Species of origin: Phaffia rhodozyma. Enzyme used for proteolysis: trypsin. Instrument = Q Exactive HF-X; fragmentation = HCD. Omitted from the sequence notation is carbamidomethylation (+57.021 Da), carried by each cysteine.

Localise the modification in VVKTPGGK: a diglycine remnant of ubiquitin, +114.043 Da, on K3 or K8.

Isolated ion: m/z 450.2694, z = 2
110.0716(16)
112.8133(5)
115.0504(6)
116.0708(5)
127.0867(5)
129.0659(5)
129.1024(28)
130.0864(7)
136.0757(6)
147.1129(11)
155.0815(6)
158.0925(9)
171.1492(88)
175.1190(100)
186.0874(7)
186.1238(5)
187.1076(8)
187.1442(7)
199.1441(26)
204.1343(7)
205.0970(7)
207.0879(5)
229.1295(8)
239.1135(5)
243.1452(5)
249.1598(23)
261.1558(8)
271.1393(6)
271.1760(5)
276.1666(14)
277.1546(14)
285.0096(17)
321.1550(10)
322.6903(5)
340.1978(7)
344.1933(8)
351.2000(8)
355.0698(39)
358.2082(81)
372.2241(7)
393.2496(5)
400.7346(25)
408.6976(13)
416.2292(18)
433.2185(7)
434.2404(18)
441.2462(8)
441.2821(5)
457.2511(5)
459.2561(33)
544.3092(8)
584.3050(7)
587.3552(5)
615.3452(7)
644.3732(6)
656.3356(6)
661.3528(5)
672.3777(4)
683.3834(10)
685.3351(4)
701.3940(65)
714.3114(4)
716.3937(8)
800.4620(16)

Supporting ion data: y1+ at 147.1129, y4+ at 358.2082 and y5+ at 459.2561. Fit: K3, not K8. The site turns out to be K3: VVK(+114.04)TPGGK.

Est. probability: 0.99
Assigned peaks:
y1+	147.1129
y2+	204.1343
y3+	261.1558
y4+	358.2082
y5+	459.2561
y6+	701.3940
y6++	351.2000
y7+	800.4620
y7++	400.7346
b2+	199.1441
b3+	441.2821
y1-H2O+	129.1024
y1-NH3+	130.0864
y2-H2O+	186.1238
y2-NH3+	187.1076
y3-H2O+	243.1452
y4-H2O+	340.1978
y5-H2O+	441.2462
y6-H2O+	683.3834
a2+	171.1492
GG internal	115.0504
PG-CO internal	127.0867
PG internal	155.0815
K(+114.04)T internal	344.1933